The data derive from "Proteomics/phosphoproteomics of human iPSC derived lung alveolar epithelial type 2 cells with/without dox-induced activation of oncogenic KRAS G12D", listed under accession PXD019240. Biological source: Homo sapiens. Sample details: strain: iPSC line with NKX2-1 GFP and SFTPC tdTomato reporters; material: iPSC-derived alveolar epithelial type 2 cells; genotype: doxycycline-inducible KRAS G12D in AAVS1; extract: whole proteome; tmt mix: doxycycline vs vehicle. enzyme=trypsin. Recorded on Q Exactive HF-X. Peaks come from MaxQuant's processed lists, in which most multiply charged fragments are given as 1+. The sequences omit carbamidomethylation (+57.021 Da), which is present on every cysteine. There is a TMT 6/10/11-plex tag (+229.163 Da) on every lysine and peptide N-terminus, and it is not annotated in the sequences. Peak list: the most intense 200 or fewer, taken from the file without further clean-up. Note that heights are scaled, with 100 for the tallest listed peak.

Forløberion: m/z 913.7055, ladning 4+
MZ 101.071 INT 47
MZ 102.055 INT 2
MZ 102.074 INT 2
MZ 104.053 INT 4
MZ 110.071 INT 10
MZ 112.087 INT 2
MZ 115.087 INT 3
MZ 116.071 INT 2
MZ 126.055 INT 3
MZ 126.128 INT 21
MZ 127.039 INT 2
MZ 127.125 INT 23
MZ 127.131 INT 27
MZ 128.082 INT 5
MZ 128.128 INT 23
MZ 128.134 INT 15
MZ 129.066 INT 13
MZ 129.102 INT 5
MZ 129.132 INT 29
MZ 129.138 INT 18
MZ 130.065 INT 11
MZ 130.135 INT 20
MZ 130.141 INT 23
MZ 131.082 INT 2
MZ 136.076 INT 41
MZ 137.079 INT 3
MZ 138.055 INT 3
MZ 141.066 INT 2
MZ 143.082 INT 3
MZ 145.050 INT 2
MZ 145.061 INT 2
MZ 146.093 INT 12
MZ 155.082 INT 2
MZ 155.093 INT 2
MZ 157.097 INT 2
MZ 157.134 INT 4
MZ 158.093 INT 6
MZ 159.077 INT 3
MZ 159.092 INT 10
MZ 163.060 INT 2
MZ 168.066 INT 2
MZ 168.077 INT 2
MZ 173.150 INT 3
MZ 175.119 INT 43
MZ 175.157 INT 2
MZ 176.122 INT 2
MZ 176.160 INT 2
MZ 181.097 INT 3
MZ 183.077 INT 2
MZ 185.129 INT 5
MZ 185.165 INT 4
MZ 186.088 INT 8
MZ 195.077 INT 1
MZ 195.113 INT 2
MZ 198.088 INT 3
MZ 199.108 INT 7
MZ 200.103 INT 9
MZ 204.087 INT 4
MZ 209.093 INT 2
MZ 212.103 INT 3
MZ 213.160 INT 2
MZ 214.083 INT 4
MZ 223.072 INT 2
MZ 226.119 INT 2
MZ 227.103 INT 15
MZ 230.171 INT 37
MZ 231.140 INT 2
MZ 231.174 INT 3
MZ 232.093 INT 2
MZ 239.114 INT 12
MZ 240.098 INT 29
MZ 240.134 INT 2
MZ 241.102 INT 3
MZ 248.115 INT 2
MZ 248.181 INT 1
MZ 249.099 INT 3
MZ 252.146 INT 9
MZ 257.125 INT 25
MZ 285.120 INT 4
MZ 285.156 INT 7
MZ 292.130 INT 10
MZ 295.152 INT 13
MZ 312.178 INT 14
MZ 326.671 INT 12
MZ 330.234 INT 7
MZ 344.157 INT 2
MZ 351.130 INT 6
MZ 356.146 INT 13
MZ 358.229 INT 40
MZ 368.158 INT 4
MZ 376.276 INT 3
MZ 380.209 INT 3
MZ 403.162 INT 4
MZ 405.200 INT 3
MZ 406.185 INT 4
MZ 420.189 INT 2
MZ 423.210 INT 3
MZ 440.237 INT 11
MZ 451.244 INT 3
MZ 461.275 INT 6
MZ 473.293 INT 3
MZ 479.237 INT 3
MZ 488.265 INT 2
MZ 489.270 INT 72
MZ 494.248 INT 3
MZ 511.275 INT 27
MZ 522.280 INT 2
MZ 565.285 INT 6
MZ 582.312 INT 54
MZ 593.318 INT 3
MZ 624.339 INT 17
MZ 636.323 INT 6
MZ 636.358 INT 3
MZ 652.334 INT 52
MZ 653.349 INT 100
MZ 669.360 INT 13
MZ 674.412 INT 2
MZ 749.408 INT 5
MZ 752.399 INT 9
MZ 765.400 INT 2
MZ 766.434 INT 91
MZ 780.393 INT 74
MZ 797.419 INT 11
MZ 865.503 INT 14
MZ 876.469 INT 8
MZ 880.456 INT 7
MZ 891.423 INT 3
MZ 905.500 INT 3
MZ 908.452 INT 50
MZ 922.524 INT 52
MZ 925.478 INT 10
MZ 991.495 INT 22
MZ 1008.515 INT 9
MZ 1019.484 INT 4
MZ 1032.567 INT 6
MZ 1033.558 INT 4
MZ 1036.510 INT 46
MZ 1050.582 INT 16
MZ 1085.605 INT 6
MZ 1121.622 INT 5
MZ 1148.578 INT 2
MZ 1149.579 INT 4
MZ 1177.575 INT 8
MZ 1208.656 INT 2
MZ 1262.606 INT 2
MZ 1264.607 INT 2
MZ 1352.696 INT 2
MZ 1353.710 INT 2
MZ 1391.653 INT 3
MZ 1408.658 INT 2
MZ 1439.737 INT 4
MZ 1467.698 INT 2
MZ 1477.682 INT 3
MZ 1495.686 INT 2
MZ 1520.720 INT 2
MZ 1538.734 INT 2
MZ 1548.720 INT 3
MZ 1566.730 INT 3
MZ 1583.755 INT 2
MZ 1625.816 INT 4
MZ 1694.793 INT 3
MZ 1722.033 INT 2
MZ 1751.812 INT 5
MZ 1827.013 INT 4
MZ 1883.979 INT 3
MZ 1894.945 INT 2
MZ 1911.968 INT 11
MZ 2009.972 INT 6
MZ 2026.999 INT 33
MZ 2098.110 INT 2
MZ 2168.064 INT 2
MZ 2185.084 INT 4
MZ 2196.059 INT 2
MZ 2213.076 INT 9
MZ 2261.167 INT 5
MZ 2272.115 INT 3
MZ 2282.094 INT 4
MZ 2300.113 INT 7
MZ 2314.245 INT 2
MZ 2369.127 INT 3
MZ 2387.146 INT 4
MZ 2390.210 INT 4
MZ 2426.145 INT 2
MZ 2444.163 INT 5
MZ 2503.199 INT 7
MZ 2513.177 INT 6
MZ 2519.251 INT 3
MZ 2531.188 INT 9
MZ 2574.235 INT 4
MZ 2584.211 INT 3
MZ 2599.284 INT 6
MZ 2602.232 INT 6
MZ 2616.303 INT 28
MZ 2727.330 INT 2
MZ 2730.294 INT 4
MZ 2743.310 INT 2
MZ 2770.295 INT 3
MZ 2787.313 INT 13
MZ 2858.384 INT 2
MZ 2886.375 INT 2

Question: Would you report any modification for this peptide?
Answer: No modification to report.

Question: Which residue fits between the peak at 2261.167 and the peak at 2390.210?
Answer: The residue matching the gap of 129.043 is glutamate (E), residue mass 129.043.

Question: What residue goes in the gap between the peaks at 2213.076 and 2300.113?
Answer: Here the gap is 87.037, a match for serine (S) with its residue mass of 87.032.

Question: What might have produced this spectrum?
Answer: QMYQQQPEEYKDWSSGSAQGVIAAAQHR
Confidence in the match: 99%
Could also be: none

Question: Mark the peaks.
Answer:
101.071  imm Q
102.055  imm E
102.074  imm Q isotope
104.053  imm M
110.071  imm H
112.087  imm R-NH3
115.087  internal AA-CO
126.128  reporter ion
127.125  reporter ion
127.131  reporter ion
128.128  reporter ion
128.134  reporter ion
129.102  internal GV-CO
129.132  reporter ion
129.138  reporter ion
130.135  reporter ion
130.141  reporter ion
131.082  internal SA-CO
136.076  imm Y
137.079  imm Y isotope
141.066  internal SA-H2O
143.082  internal AA
145.061  internal SG
157.097  internal GV
157.134  internal IA-CO
158.093  y1-NH3
159.077  internal SA
159.092  imm W
175.119  y1
176.122  y1 isotope
185.129  internal IA
185.165  internal VI-CO
186.088  internal QG
199.108  internal PE-CO
200.103  internal AQ
209.093  internal PE-H2O
213.160  internal VI
214.083  internal SSG-H2O
226.119  internal QP
227.103  internal PE
230.171  cleaved tag
231.174  cleaved tag isotope
232.093  internal SSG
257.125  internal QQ
285.156  internal QGV
292.130  internal YQ
295.152  y2-NH3
312.178  y2
330.234  a1
344.157  internal GSAQ
356.146  internal PEE
358.229  b1
420.189  internal YQQ
423.210  y3-NH3
440.237  y3
461.275  a2
473.293  internal KD
489.270  b2
494.248  y4-NH3
511.275  y4
565.285  y5-NH3
582.312  y5
624.339  a3
636.323  y6-NH3
636.358  internal YKD
652.334  b3
653.349  y6
749.408  y7-NH3
752.399  a4
765.400  internal EYKD
766.434  y7
780.393  b4
865.503  y8
876.469  internal PEEYK
880.456  a5
891.423  b5-NH3
905.500  y9-NH3
908.452  b5
922.524  y9
991.495  internal PEEYKD
1008.515  a6
1019.484  b6-NH3
1036.510  b6
1050.582  y10
1121.622  y11
1208.656  y12
1262.606  b8
1352.696  y14
1353.710  y14 isotope
1391.653  b9
1439.737  y15
1625.816  y16
1883.979  a11
1894.945  b11-NH3
1911.968  b11
2009.972  b12-NH3
2026.999  b12
2098.110  y18
2185.084  a13
2196.059  b13-NH3
2213.076  b13
2261.167  y19
2272.115  a14
2282.094  b14-H2O
2300.113  b14
2369.127  b15-H2O
2387.146  b15
2390.210  y20
2426.145  b16-H2O
2444.163  b16
2503.199  a17
2513.177  b17-H2O
2519.251  y21
2531.188  b17
2574.235  a18
2584.211  b18-H2O
2599.284  y22-NH3
2602.232  b18
2616.303  y22
2727.330  y23-NH3
2730.294  b19
2770.295  b20-NH3
2787.313  b20
2858.384  a21
2886.375  b21